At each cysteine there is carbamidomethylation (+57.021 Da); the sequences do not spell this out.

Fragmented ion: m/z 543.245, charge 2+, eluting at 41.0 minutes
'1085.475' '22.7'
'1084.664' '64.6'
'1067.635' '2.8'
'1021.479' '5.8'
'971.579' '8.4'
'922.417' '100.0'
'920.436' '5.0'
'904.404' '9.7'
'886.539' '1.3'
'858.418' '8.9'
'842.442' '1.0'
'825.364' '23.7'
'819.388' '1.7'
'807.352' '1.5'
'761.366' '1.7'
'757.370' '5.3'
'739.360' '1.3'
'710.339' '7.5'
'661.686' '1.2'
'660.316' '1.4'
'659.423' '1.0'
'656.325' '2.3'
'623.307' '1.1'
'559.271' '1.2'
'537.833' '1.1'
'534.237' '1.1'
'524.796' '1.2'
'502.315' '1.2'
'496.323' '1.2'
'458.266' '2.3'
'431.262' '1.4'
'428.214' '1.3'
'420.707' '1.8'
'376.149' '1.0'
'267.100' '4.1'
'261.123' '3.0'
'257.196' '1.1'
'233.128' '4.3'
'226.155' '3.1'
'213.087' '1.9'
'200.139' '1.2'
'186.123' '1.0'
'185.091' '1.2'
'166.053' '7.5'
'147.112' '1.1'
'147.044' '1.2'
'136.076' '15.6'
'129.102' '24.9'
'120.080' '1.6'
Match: YPDSKDLTM(ox) (very high)
Formula: C46H72N10O18S | Calculated mass: 1084.4747 Da | Matched intensity: 62% | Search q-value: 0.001 | Source protein: Dual specificity tyrosine-phosphorylation-regulated kinase 4 (DYRK4, Q9NR20) | Position in protein: 356-364 | Species: Homo sapiens | Precursor neutral mass: 1084.475 Da | Order not shown by the fragments: K5-L7
Annotated peaks: 136.076: Y immonium | 166.053: y1 | 185.091: internal-PD-CO | 213.087: internal-PD | 233.128: a2 | 261.123: b2 | 267.100: y2 | 376.149: b3 | 428.214: internal-PDSK | 534.237: precursor-H2O(2+) | 623.307: y5 | 656.325: internal-PDSKDL | 710.339: y6 | 761.366: y7-CH4SO | 807.352: y7-H2O | 819.388: b7 | 825.364: y7 | 858.418: y8-CH4SO | 904.404: y8-H2O | 920.436: b8 | 922.417: y8 | 1085.475: precursor

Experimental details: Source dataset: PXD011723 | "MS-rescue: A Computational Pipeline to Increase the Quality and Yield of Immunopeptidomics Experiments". Sampled organism(s): Homo sapiens. Proteolytic digestion was not part of the sample preparation. Spectra from Orbitrap Fusion Lumos.